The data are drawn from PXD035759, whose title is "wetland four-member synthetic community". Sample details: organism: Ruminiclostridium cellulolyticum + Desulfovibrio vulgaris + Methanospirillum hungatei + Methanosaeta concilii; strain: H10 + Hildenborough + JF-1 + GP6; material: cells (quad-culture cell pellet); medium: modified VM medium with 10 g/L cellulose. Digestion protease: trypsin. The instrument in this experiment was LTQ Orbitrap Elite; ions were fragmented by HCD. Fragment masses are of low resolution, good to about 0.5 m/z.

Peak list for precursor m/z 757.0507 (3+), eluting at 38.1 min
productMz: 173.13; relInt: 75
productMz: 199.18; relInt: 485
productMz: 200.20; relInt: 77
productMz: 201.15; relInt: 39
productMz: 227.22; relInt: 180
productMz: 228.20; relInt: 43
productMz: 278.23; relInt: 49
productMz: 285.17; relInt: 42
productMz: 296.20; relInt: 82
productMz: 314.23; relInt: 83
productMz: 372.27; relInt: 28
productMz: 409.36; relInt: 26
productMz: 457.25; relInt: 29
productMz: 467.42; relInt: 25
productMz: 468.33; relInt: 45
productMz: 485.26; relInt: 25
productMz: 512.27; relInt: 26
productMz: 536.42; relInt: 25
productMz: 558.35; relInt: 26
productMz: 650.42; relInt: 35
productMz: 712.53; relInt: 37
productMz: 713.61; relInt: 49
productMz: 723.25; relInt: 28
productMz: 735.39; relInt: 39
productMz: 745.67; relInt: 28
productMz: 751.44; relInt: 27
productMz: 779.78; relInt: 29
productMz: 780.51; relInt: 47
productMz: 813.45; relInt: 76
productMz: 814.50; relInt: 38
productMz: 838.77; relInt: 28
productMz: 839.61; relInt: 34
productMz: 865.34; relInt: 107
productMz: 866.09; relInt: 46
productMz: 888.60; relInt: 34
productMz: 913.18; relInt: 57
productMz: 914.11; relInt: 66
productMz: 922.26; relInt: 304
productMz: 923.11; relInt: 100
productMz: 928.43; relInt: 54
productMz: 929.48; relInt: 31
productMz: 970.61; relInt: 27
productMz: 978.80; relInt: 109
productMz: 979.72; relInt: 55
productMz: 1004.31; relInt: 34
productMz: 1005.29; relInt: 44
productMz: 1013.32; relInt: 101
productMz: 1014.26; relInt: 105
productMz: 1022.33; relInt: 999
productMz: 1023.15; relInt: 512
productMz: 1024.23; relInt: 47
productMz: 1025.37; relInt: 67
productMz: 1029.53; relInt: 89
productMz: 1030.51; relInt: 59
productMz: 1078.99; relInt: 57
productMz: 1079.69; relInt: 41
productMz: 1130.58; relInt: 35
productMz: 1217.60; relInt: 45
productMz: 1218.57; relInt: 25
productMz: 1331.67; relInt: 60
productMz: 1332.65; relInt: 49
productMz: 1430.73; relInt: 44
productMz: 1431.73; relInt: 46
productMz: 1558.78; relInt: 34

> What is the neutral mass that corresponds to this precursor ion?
That works out to 2268.130 Da: (m/z − 1.00728) × 3.

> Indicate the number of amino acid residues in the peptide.
Residues: 20.

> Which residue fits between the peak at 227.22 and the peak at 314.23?
The match is serine (S): gap 87.01, residue mass 87.03.

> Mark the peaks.
y18^2 at 1022.33, a2 at 199.18, y16^2 at 922.26, b2 at 227.22, y17^2 at 978.80, y15^2 at 865.34, y18-H2O^2 at 1013.32, y8 at 1029.53, b3 at 314.23, b3-H2O at 296.20, y6 at 813.45, y11 at 1331.67, y8 13C at 1030.51, y7 at 928.43, y2 at 278.23, y11 13C at 1332.65, y12 13C at 1431.73, y10 at 1217.60, y12 at 1430.73, y6 13C at 814.50, y5 at 650.42, y9 at 1130.58, b8 at 839.61, y13 at 1558.78, y7 13C at 929.48, b4-H2O at 409.36, y4 at 536.42, y10 13C at 1218.57

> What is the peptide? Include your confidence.
LISINGIKVNSTTDYNEEMK - 99%

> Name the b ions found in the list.
b2, b3 and b8.

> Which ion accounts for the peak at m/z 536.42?
The signal at m/z 536.42 is annotated y4: the last 4 residues (EEMK), charge 1+.

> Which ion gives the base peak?
That peak, m/z 1022.33, is y18^2: the last 18 residues (SINGIKVNSTTDYNEEMK), charge 2+.

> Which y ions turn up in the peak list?
y2, y4, y5, y6, y7, y8, y9, y10, y11, y12, y13, y15, y16, y17 and y18.